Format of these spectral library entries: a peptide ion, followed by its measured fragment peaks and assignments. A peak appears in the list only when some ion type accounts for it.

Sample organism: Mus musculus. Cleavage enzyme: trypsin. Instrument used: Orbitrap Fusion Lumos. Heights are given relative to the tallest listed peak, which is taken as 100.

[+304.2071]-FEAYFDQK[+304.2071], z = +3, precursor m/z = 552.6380
	102.055 [14] [Imm-E]
	120.081 [100] [Imm-F]
	136.076 [85] [Imm-Y]
	305.216 [37] [intact tag]
	451.322 [78] [y1+]
	452.283 [9] [b1+]
	562.355 [15] [y2-NH3+]
	579.378 [11] [y2+]
	581.327 [43] [b2+]
	624.375 [13] [a3+]
	652.366 [61] [b3+]
	694.402 [11] [y3+]
	787.431 [12] [a4+]
	815.431 [23] [b4+]
Certainty: 99%

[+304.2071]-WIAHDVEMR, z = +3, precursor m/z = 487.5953
	110.072 [100] [Imm-H]
	175.120 [36] [y1+]
	289.134 [11] [y2-NH3+]
	305.214 [13] [intact tag]
	306.161 [18] [y2+]
	463.306 [12] [a1+]
	491.298 [31] [b1+]
	534.270 [25] [y4+]
	604.381 [21] [b2+]
	649.299 [25] [y5+]
	675.422 [14] [b3+]
Certainty: 99%

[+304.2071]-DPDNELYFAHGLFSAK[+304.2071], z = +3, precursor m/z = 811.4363
	110.072 [100] [Imm-H]
	120.082 [32] [Imm-F]
	136.077 [38] [Imm-Y]
	195.088 [28] [int(HG)]
	305.217 [17] [intact tag]
	420.244 [70] [b1+]
	451.322 [29] [y1+]
	522.360 [25] [y2+]
	609.399 [27] [y3+]
	632.327 [23] [b3+]
	746.362 [20] [b4+]
	756.466 [19] [y4+]
	875.404 [68] [b5+]
	926.560 [24] [y6+]
	988.501 [40] [b6+]
	1151.561 [19] [b7+]
Certainty: 99%